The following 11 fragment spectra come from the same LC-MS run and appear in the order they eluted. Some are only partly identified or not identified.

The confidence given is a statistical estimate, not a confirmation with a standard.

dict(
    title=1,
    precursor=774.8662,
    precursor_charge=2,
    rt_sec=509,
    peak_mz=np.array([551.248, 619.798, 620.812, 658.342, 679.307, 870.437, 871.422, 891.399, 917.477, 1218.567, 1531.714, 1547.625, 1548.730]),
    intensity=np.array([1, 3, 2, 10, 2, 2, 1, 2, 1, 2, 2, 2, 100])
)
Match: HVGQEQPDPVTDAR
Certainty: tentative
Lower-ranked matches: n/a
Peak annotations:
mz,ion
551.248,b5
658.342,y6
679.307,b6
870.437,y8
891.399,b8

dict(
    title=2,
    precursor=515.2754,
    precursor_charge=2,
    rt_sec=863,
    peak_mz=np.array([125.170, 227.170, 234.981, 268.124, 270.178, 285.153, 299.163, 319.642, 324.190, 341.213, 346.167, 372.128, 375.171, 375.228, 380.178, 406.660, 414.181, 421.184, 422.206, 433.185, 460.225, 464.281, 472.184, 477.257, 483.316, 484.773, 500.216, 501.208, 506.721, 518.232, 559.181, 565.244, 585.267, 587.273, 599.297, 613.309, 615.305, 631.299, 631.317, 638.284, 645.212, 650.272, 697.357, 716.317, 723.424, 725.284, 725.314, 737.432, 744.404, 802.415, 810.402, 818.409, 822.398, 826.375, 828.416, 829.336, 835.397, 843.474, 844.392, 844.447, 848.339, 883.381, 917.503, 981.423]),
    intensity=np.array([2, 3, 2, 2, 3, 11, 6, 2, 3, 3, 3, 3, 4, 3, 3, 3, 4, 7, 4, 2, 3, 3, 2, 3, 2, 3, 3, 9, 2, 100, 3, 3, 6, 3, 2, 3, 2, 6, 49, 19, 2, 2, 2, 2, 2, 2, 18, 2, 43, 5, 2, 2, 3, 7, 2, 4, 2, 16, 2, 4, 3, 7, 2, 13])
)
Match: GQVIIPC[+57.0215]NK with an M+1 precursor
Certainty: confident
Lower-ranked matches: n/a
Peak annotations:
mz,ion
268.124,b3-17
285.153,b3
421.184,y3
501.208,y4-17
518.232,y4
631.317,y5
744.404,y6
843.474,y7

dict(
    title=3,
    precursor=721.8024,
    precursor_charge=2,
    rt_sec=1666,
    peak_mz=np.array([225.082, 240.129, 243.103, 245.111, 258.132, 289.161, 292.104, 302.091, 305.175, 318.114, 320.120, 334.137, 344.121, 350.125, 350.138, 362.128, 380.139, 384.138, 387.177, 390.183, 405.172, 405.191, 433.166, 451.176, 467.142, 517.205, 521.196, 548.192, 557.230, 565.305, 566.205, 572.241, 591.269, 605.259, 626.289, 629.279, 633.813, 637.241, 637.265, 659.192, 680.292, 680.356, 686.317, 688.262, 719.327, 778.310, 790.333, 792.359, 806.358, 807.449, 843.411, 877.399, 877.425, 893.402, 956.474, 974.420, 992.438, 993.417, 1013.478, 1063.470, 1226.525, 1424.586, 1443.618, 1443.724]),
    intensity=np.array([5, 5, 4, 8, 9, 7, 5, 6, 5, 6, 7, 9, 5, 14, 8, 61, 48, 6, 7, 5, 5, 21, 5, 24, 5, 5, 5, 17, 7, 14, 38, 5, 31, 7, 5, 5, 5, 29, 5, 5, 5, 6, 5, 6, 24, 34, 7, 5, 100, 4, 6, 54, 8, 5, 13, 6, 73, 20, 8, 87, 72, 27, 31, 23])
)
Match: DTYADASEWE[+57.0215]AK
Certainty: doubtful
Lower-ranked matches: DTYADASE[+57.0215]WEAK, doubtful
Too few site-determining ions to place the modification firmly.
Peak annotations for the leading candidate:
mz,ion
362.128,b3-18
380.139,b3
387.177,y3-17
433.166,b4-18
451.176,b4
548.192,b5-18
566.205,b5
605.259,y10-17^2+
637.241,b6
719.327,y5
806.358,y6
877.399,y7
974.420,y8-18
992.438,y8
1063.470,y9
1226.525,y10

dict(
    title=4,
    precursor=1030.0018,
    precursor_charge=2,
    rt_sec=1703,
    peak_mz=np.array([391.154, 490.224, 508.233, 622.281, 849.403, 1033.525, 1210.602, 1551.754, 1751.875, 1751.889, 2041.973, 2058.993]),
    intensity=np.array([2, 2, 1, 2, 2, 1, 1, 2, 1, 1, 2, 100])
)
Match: SGYTVNQVAIQ[+0.9840]NDTYKEK
Certainty: tentative
Lower-ranked matches: SGYTVNQVAIQN[+0.9840]DTYKEK, doubtful
Too few site-determining ions to place the modification firmly.
Peak annotations for the leading candidate:
mz,ion
391.154,b4-18
490.224,b5-18
508.233,b5
622.281,b6
849.403,b8
1033.525,b10
1210.602,y10
1551.754,y13
1751.875,y15
2058.993,prec

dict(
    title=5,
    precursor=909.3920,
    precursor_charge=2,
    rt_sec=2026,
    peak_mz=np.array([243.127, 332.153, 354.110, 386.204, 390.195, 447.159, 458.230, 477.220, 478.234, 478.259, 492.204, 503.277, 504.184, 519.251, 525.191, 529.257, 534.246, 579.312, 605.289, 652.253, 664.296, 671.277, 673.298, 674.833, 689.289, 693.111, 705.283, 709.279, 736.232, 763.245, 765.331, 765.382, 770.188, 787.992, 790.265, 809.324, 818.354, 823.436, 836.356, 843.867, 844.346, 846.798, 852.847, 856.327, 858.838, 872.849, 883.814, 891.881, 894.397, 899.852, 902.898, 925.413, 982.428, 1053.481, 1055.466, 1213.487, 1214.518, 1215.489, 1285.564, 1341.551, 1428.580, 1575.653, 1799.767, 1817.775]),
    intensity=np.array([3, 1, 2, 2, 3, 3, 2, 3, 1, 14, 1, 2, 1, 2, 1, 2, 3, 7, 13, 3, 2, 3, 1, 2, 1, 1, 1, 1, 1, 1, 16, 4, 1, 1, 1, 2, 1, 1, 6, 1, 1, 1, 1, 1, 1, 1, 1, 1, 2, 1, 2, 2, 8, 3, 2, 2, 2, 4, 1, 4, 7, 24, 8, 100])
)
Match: LEFSGAC[+57.0215]AGC[+57.0215]GETPYAK
Certainty: confident
Lower-ranked matches: n/a
Peak annotations:
mz,ion
390.195,b3
478.259,y4
534.246,b5
579.312,y5
605.289,b6
671.277,y13^2+
765.331,b7
765.382,y7
818.354,b8-18
836.356,b8
844.346,y16-17^2+
852.847,y16^2+
925.413,y8
982.428,y9
1053.481,y10
1213.487,y11
1341.551,y13
1428.580,y14
1575.653,y15
1817.775,prec

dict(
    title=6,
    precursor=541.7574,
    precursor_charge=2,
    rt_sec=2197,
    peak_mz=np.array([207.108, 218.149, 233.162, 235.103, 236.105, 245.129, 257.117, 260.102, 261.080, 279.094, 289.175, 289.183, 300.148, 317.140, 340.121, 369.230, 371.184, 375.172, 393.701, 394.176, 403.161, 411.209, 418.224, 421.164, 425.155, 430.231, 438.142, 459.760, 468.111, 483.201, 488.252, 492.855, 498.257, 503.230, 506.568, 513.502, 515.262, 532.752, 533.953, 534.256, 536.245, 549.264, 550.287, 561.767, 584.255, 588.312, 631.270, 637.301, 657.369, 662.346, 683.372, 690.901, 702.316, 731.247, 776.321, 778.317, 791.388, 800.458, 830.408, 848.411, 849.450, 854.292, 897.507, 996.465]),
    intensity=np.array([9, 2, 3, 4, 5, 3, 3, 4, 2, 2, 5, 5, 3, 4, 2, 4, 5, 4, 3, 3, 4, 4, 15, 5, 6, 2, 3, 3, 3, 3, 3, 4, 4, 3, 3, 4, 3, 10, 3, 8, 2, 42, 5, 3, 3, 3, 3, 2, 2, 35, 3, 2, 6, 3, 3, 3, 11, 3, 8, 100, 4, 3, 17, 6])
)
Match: FSADLMEAAK
Certainty: confident
Lower-ranked matches: n/a
Peak annotations:
mz,ion
207.108,a2
218.149,y2
235.103,b2
245.129,LM internal
289.183,y3
403.161,b4-18
418.224,y4
421.164,b4
532.752,prec-18^2+
534.256,b5
549.264,y5
662.346,y6
776.321,b7-18
830.408,y8-18
848.411,y8

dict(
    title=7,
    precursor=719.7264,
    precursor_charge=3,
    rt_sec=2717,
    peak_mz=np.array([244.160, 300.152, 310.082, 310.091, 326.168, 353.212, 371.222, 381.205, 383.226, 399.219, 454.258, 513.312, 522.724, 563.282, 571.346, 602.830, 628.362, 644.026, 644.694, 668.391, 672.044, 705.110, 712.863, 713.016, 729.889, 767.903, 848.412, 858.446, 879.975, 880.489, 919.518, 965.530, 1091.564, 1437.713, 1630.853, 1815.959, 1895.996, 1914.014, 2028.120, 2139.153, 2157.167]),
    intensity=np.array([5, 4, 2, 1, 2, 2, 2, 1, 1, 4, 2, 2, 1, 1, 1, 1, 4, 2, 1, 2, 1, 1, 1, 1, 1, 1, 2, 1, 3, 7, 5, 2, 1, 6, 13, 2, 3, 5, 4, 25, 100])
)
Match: EVAVKPEVTLGDYKGVEVPK
Certainty: confident
Lower-ranked matches: n/a
Peak annotations:
mz,ion
244.160,y2
300.152,b3
326.168,PEV internal
381.205,b4-18
399.219,b4
454.258,y4-18
571.346,y5
602.830,y11^2+
628.362,y6
879.975,y16^2+
919.518,y8
1091.564,y10
1630.853,y15
1895.996,b18-18
1914.014,b18
2028.120,y19
2157.167,prec

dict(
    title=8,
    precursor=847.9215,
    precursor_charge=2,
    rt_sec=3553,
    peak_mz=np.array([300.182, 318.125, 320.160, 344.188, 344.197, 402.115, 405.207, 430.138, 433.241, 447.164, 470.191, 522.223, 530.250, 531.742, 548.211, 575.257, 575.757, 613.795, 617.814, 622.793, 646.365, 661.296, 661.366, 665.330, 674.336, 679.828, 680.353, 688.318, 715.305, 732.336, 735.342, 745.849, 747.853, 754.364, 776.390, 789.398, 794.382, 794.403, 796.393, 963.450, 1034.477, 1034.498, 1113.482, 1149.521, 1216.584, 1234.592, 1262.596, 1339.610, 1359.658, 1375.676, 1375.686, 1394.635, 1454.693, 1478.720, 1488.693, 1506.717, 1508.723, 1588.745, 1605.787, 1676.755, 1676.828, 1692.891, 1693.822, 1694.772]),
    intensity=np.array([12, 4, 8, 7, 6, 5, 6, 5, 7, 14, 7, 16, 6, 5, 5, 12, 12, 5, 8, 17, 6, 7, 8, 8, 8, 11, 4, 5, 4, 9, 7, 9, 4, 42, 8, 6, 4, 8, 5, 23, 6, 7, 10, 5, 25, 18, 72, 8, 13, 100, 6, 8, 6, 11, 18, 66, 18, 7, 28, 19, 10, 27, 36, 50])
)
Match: VREIYDNGDSLIMVA
Certainty: confident
Lower-ranked matches: n/a
Peak annotations:
mz,ion
320.160,y3
344.197,IMV internal
433.241,y4
531.742,b9^2+
575.257,b10^2+
575.757,b10^2+ isotope
622.793,b11-18^2+
661.366,b5
679.828,b12-17^2+
776.390,b6
794.403,b14-18^2+
1034.477,y10
1149.521,b10
1262.596,b11
1375.686,b12
1478.720,a13
1488.693,b13-18
1506.717,b13
1588.745,b14-17
1605.787,b14

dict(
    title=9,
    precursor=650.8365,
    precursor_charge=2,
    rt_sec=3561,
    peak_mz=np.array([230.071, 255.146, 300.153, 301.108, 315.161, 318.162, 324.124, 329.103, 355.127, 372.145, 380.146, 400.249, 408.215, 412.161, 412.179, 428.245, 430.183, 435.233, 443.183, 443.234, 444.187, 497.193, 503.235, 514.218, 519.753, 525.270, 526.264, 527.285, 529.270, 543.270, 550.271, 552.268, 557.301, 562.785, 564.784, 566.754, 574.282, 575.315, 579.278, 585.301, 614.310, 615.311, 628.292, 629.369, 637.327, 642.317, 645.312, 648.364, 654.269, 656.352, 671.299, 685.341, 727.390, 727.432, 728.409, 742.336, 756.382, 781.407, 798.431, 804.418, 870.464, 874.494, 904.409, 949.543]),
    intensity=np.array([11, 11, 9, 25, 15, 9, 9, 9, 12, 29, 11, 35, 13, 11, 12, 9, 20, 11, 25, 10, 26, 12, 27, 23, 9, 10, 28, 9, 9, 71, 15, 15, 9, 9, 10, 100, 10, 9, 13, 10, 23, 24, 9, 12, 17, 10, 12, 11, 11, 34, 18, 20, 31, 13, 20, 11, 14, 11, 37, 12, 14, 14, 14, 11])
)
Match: ISNIDLAAANDAI
Certainty: confident
Lower-ranked matches: n/a
Peak annotations:
mz,ion
300.153,y3-18
301.108,AND internal
315.161,b3
318.162,y3
372.145,AAND internal
400.249,a4
428.245,b4
503.235,y5
543.270,b5
628.292,y7-17
642.317,prec-17^2+
645.312,y7
656.352,b6
727.390,b7
781.407,b8-17
798.431,b8

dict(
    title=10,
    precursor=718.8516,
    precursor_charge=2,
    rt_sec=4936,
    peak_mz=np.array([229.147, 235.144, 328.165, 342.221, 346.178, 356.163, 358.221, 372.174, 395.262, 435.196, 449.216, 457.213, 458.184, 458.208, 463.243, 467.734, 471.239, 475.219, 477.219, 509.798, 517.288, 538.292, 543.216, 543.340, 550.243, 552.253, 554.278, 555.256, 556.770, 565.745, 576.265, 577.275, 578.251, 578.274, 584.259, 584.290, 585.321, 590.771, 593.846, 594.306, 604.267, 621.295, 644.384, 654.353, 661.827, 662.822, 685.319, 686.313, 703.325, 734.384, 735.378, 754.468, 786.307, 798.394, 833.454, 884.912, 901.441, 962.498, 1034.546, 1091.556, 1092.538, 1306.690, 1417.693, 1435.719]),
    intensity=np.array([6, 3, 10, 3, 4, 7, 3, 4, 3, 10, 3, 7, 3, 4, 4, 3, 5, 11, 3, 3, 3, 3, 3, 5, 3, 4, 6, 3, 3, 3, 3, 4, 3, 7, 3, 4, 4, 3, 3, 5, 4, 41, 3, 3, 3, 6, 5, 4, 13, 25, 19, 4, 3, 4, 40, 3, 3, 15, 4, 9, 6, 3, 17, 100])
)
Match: MTLEEVISVMER
Certainty: tentative
Lower-ranked matches: MTLEEVIAVM[+15.9949]ER, tentative
More than one sequence is compatible with the scan.
Peak annotations for the leading candidate:
mz,ion
328.165,b3-18
346.178,b3
372.174,LEE internal
435.196,y3
457.213,b4-18
471.239,LEEV internal
475.219,b4
576.265,a5
594.306,y10-17^2+
604.267,b5
621.295,y5
685.319,b6-18
703.325,b6
734.384,y6
798.394,b7-18
833.454,y7
962.498,y8
1091.556,y9

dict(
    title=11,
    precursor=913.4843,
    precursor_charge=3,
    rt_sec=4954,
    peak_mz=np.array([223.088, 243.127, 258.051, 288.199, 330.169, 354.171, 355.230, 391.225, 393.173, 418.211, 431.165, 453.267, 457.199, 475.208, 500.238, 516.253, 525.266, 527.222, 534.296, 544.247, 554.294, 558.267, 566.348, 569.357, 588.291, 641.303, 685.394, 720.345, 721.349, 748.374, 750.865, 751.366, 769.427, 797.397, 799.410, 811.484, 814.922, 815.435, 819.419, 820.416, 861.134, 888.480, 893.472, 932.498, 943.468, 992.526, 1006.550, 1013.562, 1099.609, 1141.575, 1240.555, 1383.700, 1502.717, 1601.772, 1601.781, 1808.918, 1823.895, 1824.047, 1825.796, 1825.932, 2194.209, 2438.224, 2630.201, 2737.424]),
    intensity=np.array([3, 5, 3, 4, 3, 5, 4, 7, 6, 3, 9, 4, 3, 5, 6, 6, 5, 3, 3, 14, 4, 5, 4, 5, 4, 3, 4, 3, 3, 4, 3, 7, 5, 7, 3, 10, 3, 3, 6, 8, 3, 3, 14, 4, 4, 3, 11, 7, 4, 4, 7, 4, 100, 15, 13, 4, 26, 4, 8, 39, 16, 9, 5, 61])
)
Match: VGNC[+57.0215]LPLELIPVGTMVHNIELHPGK with an M+1 precursor
Certainty: tentative
Lower-ranked matches: n/a
Peak annotations:
mz,ion
431.165,b4
516.253,a5
527.222,b5-17
534.296,y5-17
544.247,b5
641.303,b6
814.922,y15^2+
992.526,y18^2+
2737.424,prec

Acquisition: Proteins were proteolysed with trypsin.